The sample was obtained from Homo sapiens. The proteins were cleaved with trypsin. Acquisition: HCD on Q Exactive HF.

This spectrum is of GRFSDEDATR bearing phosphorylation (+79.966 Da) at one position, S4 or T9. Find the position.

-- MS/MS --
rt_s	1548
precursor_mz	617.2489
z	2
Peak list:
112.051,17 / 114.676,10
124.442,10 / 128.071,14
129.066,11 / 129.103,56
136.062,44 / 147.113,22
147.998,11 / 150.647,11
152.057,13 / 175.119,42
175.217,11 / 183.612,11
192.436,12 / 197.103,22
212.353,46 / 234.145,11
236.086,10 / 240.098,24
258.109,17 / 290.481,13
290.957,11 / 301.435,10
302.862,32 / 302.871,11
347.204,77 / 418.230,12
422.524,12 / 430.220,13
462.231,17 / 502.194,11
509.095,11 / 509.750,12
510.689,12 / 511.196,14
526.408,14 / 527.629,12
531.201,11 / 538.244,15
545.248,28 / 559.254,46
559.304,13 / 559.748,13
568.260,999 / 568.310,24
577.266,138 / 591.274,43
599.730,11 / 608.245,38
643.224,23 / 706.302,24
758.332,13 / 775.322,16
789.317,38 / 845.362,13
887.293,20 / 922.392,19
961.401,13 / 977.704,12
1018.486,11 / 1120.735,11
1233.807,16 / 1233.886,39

y3 at 347.204, y5 at 591.274 and y6 at 706.302 can be explained by S4 but not by T9. The answer is S4, corresponding to GRFS(+79.97)DEDATR.

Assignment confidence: 99%
Fragment matches:
| m/z | ion |
|---|---|
| 175.119 | y1 |
| 197.103 | b2-NH3 |
| 347.204 | y3 |
| 430.220 | b4-H3PO4 |
| 462.231 | y4 |
| 510.689 | y8 2+ |
| 545.248 | b5-H3PO4 |
| 568.260 | precursor-H3PO4 2+ |
| 591.274 | y5 |
| 608.245 | precursor-H2O 2+ |
| 643.224 | b5 |
| 706.302 | y6 |
| 775.322 | y7-H3PO4 |
| 789.317 | b7-H3PO4 |
| 887.293 | b7 |
| 922.392 | y8-H3PO4 |
| 961.401 | b9-H3PO4 |